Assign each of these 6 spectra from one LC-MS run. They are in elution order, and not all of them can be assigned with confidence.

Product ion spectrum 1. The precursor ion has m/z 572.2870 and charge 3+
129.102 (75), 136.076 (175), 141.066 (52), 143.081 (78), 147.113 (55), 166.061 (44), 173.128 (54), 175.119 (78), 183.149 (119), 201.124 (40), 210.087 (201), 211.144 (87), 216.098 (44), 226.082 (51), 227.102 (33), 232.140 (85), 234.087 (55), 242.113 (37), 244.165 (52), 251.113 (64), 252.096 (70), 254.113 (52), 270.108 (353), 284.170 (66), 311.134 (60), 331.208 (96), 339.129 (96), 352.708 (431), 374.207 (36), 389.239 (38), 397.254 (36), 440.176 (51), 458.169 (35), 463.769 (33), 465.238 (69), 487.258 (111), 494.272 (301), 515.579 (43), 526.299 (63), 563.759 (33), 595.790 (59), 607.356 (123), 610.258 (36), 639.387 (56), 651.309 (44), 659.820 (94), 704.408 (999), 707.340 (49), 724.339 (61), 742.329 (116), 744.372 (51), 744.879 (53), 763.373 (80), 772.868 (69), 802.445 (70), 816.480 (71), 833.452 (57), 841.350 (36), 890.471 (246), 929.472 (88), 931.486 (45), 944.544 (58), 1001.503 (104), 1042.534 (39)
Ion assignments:
147.113	y_1 +K
284.170	y_2 +H
397.254	y_3 +L
526.299	y_4 +E
639.387	y_5 +L
802.445	y_6 +Y
931.486	y_7 +E
1042.534	y_8-H2O
707.340	y_11-NH3++
129.102	a_2
136.076	Y immonium
Suggested sequence: VGQQQNEEYLELHK
Reliability: good, 90%

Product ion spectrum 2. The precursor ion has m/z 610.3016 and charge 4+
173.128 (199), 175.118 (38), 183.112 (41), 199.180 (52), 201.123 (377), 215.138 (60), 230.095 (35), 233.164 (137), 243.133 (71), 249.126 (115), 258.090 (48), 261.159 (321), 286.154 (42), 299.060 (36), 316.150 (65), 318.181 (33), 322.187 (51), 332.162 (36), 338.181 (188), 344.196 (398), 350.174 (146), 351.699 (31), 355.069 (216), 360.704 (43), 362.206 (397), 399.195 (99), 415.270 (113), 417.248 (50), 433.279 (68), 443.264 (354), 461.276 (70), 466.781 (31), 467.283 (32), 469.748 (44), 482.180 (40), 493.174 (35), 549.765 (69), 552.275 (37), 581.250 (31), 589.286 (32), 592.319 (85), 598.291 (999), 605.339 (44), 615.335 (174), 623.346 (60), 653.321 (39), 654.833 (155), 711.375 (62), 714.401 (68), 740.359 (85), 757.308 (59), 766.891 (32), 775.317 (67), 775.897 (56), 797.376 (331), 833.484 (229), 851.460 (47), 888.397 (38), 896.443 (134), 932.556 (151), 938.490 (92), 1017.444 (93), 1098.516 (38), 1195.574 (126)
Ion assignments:
175.118	y_1 +R
322.187	y_2 +F
615.335	y_5 +GHV
714.401	y_6 +V
851.460	y_7 +H
938.490	y_8 +S
469.748	y_8++
1098.516	y_9 +C[+57.0215]
549.765	y_9++
1195.574	y_10 +P
598.291	y_10++
399.195	y_10+++
654.833	y_11++ +I
711.375	y_12++ +I
775.897	y_13++ +E
286.154	b_2 +VW
775.317	b_7
888.397	b_8 +L
1017.444	b_9 +E
589.286	y_10-H2O++
766.891	y_13-H2O++
757.308	b_7-H2O
482.180	PC[+57.0215]SH internal
581.250	PC[+57.0215]SHV internal
Suggested sequence: VWQC[+57.0215]GGSLEIIPC[+57.0215]SHVGHVFR
Reliability: firm, 99%

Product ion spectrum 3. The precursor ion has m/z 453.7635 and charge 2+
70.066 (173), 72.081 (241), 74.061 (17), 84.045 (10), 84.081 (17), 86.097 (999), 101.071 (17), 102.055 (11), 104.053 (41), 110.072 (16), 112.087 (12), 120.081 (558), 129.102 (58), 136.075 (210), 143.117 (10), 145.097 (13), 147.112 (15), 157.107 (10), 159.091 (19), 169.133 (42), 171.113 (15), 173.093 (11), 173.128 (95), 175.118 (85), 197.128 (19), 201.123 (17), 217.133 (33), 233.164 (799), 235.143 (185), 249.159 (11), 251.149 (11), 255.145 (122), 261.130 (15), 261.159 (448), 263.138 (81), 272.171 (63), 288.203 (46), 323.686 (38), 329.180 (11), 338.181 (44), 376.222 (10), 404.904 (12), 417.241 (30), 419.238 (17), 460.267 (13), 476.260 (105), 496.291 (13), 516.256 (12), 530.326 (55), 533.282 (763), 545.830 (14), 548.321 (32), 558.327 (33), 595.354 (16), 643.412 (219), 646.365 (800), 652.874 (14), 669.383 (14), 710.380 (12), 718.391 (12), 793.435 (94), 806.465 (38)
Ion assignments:
175.118	y_1 +R
272.171	y_2 +P
419.238	y_3 +F
476.260	y_4 +G
533.282	y_5 +G
646.365	y_6 +I
323.686	y_6++
793.435	y_7 +F
261.159	b_2 +LF
157.107	y_1-H2O
255.145	y_2-NH3
516.256	y_5-NH3
233.164	a_2
143.117	IG-CO internal
171.113	IG internal
70.066	P immonium
86.097	L/I immonium
112.087	R-NH3 immonium
120.081	F immonium
Suggested sequence: LFIGGFPR
Reliability: firm, 99%

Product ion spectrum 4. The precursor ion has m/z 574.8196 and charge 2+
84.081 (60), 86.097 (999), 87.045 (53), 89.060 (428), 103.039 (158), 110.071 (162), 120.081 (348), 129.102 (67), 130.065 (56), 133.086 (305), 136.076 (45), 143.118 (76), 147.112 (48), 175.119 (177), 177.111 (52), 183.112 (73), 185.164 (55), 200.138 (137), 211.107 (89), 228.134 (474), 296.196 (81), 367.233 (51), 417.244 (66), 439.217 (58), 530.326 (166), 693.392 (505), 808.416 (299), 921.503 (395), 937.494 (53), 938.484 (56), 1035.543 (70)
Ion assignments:
175.119	y_1 +R
417.244	y_3 +LE
530.326	y_4 +L
693.392	y_5 +Y
808.416	y_6 +D
921.503	y_7 +L
1035.543	y_8 +N
228.134	b_2 +LN
211.107	b_2-NH3
439.217	b_4-NH3
200.138	a_2
86.097	L/I immonium
136.076	Y immonium
Suggested sequence: LNLDYLLER
Reliability: firm, 99%

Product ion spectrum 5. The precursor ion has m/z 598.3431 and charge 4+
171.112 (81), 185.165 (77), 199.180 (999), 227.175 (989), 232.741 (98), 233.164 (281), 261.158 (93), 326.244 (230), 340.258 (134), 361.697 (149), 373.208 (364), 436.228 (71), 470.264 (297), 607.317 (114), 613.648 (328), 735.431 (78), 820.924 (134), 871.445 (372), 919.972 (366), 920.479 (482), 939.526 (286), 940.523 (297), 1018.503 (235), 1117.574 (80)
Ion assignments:
373.208	y_3 +PEK
607.317	y_5 +PH
1018.503	y_8 +FTY
1117.574	y_9 +V
820.924	y_14++
919.972	y_16++ +PT
613.648	y_16+++
227.175	b_2 +LI
340.258	b_3 +I
199.180	a_2
326.244	ILV internal
920.479	y_16++ iso1
Suggested sequence: LIILVPTVSSLHVFTYPHPEK
Reliability: good, 90%

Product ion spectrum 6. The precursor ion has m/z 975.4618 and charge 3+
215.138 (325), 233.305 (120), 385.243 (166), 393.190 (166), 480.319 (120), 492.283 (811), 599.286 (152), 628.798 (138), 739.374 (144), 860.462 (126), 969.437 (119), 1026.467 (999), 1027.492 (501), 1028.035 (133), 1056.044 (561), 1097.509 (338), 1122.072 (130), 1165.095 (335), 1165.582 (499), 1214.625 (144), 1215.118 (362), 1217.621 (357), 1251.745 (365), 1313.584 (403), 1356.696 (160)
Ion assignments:
393.190	y_3 +SMR
969.437	y_8
1026.467	y_9 +G
1097.509	y_10 +A
1313.584	y_12 +DT
215.138	a_2
599.286	PC[+57.0215]VLE internal
Suggested sequence: EIEVDNSPC[+57.0215]VLEILDTAGTEQFASMR
Reliability: tentative, 60%
Also possible: something else (tentative, 40%)

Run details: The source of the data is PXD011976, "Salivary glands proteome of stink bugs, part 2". The sample derives from Nezara viridula. Sample conditions: material: salivary glands; sex and stage: mature female; extract: soluble protein extract, trypsin digest. For digestion, trypsin was used. The mass spectrometer used for acquisition was Q Exactive Plus.